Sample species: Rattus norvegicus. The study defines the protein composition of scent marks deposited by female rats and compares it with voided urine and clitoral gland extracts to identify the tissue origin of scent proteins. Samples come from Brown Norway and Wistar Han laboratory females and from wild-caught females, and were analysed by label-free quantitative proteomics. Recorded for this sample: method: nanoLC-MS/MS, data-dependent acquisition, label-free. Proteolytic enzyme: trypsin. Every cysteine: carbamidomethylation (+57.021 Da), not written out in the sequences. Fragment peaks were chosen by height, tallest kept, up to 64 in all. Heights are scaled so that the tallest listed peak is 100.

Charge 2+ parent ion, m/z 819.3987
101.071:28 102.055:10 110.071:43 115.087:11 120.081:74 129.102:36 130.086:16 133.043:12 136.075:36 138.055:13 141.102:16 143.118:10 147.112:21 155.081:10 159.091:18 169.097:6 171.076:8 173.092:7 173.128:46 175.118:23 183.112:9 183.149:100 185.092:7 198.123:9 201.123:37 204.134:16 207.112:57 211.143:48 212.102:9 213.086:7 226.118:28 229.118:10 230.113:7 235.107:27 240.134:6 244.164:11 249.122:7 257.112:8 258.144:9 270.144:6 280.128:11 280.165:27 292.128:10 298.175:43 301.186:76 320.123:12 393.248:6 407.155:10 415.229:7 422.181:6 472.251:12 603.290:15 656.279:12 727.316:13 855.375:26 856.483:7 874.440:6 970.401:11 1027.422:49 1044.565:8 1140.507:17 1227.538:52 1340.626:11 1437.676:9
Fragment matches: y(1)+ (175.118), y(3)+ (422.181), y(5)+ (656.279), y(6)+ (727.316), y(7)+ (855.375), y(8)+ (970.401), y(9)+ (1027.422), y(10)+ (1140.507), y(11)+ (1227.538), y(12)+ (1340.626), y(13)+ (1437.676), b(2)+ (201.123), b(3)+ (298.175), b(2)-H2O+ (183.112), b(3)-H2O+ (280.165), b(4)-H2O+ (393.248), a(2)+ (173.128), internal SLG-H2O (240.134), internal SLG (258.144), imm(Q) (101.071), imm(F) (120.081), imm(C(cam)) (133.043)
Sequence: SLPISLGDQASFSCR
Posterior probability: 0.99
Alternative assignments: n/a
Modifications: only the fixed ones
Calculated monoisotopic mass: 1636.7879 Da
Precursor error: -3.1 ppm
Bond coverage: 11 of 14
From protein: Ig-like domain-containing protein (ENSRNOG00000068381, A0A8I6A7L1)
Position in protein: 10-24
Cleavage: one end was not made by the enzyme